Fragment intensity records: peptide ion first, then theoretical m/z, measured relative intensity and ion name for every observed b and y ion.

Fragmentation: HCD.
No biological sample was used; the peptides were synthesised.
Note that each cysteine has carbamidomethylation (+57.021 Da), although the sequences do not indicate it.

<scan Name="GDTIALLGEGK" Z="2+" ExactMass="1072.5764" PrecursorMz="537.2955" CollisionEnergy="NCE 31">
<Mz>147.113 173.056 204.134 274.103 308.687 333.177 387.187 390.198 400.747 458.225 503.282 571.309 616.366 684.393 687.404 800.488 901.535</Mz>
<intensity>0.02 0.04 0.14 0.27 0.01 0.05 0.04 0.34 0.01 0.04 0.29 0.03 0.32 0.01 1.00 0.18 0.05</intensity>
<assignment>"y1" "b2" "y2" "b3" "y6++" "y3" "b4" "y4" "y8++" "b5" "y5" "b6" "y6" "b7" "y7" "y8" "y9"</assignment>
</scan>

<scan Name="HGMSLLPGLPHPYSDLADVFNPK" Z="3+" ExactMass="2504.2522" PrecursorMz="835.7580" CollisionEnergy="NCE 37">
<Mz>147.113 195.088 244.166 326.128 358.208 397.205 413.160 502.273 505.277 526.244 570.803 604.345 639.328 719.372 790.409 793.403 800.394 801.890 858.432 903.493 906.487 933.973 951.464 1105.552 1140.598 1268.616 1365.668</Mz>
<intensity>0.22 0.60 1.00 0.17 0.18 0.04 0.17 0.20 0.11 0.31 0.04 0.10 0.67 0.07 0.06 0.30 0.04 0.10 0.05 0.07 0.36 0.04 0.19 0.12 0.09 0.05 0.27</intensity>
<assignment>"y1" "b2" "y2" "b3" "y3" "b8++" "b4" "b10++" "y4" "b5" "b11++" "y5" "b6" "y6" "y7" "b8" "y14++" "b15++" "b16++" "y8" "b9" "y17++" "b18++" "y10" "b11" "y11" "y12"</assignment>
</scan>

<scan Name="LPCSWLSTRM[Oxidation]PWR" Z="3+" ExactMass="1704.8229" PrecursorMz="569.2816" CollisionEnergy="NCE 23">
<Mz>175.119 211.144 371.175 431.721 475.237 624.819 668.335 748.350 796.877</Mz>
<intensity>0.06 0.16 0.07 0.02 0.05 0.12 0.36 1.00 0.59</intensity>
<assignment>"y1" "b2" "b3" "y6++" "y7++" "y9++" "y10++" "y11++" "y12++"</assignment>
</scan>

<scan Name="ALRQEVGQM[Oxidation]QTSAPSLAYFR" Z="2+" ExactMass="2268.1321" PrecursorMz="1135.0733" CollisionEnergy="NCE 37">
<Mz>175.119 185.128 322.187 341.230 469.288 485.251 556.288 598.331 697.399 754.421 756.404 853.457 882.479 924.494 1011.526 1112.573 1240.632 1416.690</Mz>
<intensity>1.00 0.20 0.33 0.54 0.16 0.13 0.31 0.58 0.26 0.18 0.11 0.93 0.34 0.43 0.83 0.28 0.31 0.13</intensity>
<assignment>"y1" "b2" "y2" "b3" "b4" "y3" "y4" "b5" "b6" "b7" "y6" "y7" "b8" "y8" "y9" "y10" "y11" "b13"</assignment>
</scan>

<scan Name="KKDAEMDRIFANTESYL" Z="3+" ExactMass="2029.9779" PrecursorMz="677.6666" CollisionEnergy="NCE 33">
<Mz>129.102 132.102 257.197 295.165 352.176 372.224 382.197 443.261 487.740 544.282 572.304 617.816 653.335 703.344 710.356 760.880 794.869 818.371 825.401 868.917 950.449 974.472 1087.556 1234.625 1305.662</Mz>
<intensity>0.75 1.00 0.24 0.83 0.01 0.13 0.05 0.07 0.08 0.09 0.08 0.28 0.41 0.04 0.77 0.46 0.03 0.07 0.59 0.65 0.17 0.03 0.04 0.05 0.04</intensity>
<assignment>"b2++" "y1" "b2" "y2" "b6++" "b3" "y3" "b4" "b8++" "b9++" "b5" "b10++" "b11++" "b6" "b12++" "b13++" "y13++" "b7" "b14++" "b15++" "b16++" "b8" "b9" "b10" "b11"</assignment>
</scan>

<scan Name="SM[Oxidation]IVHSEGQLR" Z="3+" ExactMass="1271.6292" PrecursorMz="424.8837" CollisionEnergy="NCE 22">
<Mz>175.119 235.075 288.203 292.647 336.163 345.182 348.159 400.684 413.712 416.262 447.227 463.246 473.283 493.224 519.788 584.286 593.306 602.326 689.358 826.417 925.485</Mz>
<intensity>0.02 0.23 0.02 0.06 0.02 0.04 0.05 0.02 0.48 0.02 0.02 0.30 0.19 0.01 1.00 0.04 0.20 0.08 0.22 0.08 0.01</intensity>
<assignment>"y1" "b2" "y2" "b5++" "b6++" "y6++" "b3" "b7++" "y7++" "y3" "b4" "y8++" "y4" "b9++" "y9++" "b5" "y10++" "y5" "y6" "y7" "y8"</assignment>
</scan>

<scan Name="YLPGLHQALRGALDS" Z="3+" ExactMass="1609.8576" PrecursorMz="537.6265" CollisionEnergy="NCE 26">
<Mz>106.050 221.077 277.155 334.161 374.207 405.219 431.229 462.219 534.283 590.825 618.321 619.336 639.359 667.862 681.372 695.901 724.404 731.405 753.415 802.442 930.500 1067.559</Mz>
<intensity>0.03 0.02 0.15 0.01 0.01 0.02 0.01 0.01 0.02 0.01 0.01 0.02 0.01 1.00 0.01 0.01 0.01 0.01 0.01 0.01 0.01 0.01</intensity>
<assignment>"y1" "y2" "b2" "y3" "b3" "b7++" "b4" "y5" "y10++" "y11++" "y6" "y12++" "b12++" "y13++" "b6" "b13++" "y14++" "y7" "b14++" "y8" "y9" "y10"</assignment>
</scan>

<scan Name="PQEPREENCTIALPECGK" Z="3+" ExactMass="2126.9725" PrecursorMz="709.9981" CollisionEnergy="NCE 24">
<Mz>147.113 226.119 295.634 355.161 364.165 570.741 590.260 621.264 677.806 703.344 713.325 769.867 774.381 866.400 951.938 988.513 1015.967 1241.521</Mz>
<intensity>0.08 0.21 0.07 0.24 0.14 0.26 1.00 0.53 0.44 0.56 0.69 0.25 0.79 0.09 0.40 0.10 0.17 0.06</intensity>
<assignment>"y1" "b2" "y5++" "b3" "y3" "b9++" "y5" "b10++" "b11++" "y6" "b12++" "b13++" "y7" "b7" "y16++" "y9" "y17++" "b10"</assignment>
</scan>

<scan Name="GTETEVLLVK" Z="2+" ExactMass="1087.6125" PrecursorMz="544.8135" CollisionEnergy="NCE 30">
<Mz>147.113 159.076 246.181 288.119 359.265 465.779 472.349 518.209 571.418 700.460 801.508 930.551</Mz>
<intensity>0.47 1.00 0.17 0.03 0.22 0.01 0.21 0.02 0.19 0.23 0.47 0.30</intensity>
<assignment>"y1" "b2" "y2" "b3" "y3" "y8++" "y4" "b5" "y5" "y6" "y7" "y8"</assignment>
</scan>

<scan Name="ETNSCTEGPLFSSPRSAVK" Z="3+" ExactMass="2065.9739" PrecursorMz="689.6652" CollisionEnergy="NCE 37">
<Mz>147.113 159.113 231.098 246.181 345.140 416.238 489.772 546.314 594.840 623.351 657.404 687.872 738.396 744.436 818.412 831.468 861.928 978.537 1091.621 1188.674 1245.695 1374.738 1475.785</Mz>
<intensity>0.35 0.04 0.16 0.06 0.04 0.05 0.11 0.07 0.19 0.30 0.33 0.10 0.14 0.31 0.07 1.00 0.07 0.88 0.22 0.30 0.39 0.12 0.06</intensity>
<assignment>"y1" "y3++" "b2" "y2" "b3" "y8++" "y9++" "y10++" "y11++" "y12++" "y6" "y13++" "y14++" "y7" "y15++" "y8" "y16++" "y9" "y10" "y11" "y12" "y13" "y14"</assignment>
</scan>